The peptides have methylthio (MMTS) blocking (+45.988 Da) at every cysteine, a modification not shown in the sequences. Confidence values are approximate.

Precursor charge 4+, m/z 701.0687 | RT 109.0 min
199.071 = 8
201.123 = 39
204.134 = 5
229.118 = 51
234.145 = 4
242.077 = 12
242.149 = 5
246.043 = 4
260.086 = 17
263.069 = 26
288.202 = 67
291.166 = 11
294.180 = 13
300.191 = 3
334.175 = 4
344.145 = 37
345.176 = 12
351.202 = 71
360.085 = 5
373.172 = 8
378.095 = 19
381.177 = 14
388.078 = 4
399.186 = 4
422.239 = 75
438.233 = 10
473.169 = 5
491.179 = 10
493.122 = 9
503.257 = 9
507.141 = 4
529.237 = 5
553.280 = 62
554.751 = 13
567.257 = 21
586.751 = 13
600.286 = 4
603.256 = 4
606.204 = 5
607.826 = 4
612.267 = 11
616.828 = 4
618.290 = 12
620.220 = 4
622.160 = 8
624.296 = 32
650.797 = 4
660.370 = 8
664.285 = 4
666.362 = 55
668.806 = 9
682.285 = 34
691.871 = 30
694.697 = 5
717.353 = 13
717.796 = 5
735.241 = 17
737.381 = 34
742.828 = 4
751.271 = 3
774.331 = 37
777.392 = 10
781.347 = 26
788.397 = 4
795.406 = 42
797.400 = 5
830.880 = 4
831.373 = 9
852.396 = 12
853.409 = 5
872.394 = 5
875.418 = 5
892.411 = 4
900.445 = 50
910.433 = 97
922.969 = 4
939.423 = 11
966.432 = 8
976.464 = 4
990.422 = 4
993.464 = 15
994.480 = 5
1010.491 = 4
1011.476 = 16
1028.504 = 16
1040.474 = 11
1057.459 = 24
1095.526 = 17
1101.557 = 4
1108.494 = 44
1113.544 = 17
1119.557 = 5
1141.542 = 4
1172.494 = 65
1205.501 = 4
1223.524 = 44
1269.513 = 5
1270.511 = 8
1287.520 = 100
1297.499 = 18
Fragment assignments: y(2) (234.15) | b(3) (334.18) | y(3) (381.18) | y(4) (567.26) | y(5)-CH4SO (618.29) | y(5)-H2O (664.29) | y(5) (682.29) | y(6)-CH4SO (717.35) | b(13)++ (774.33) | y(6) (781.35) | y(7)-CH4SO (788.40) | b(14)++ (830.88) | y(7) (852.40) | b(15)-H2O++ (872.39) | y(8) (939.42) | b(17)-H2O++ (966.43) | y(9) (1040.47) | y(10) (1141.54)
Interpretation: IGYFTQHHVDSM[Oxidation]DLTTSAVDWM[Oxidation]SK
How sure: 0.90
Molecular formula: C122H181N31O41S2 | Theoretical neutral mass: 2800.2473 Da | Precursor mass error: -0.6 ppm | Matched intensity: 13% | Bond coverage: 11 of 23 | Species: Saccharomyces cerevisiae

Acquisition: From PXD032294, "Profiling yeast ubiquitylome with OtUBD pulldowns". Organism: Saccharomyces cerevisiae. Recorded for this sample: material: whole cell lysate, affinity pulldown eluate; medium: YPD; time: mid-exponential phase. Proteins were cut into peptides with trypsin. Instrument of acquisition: Q Exactive.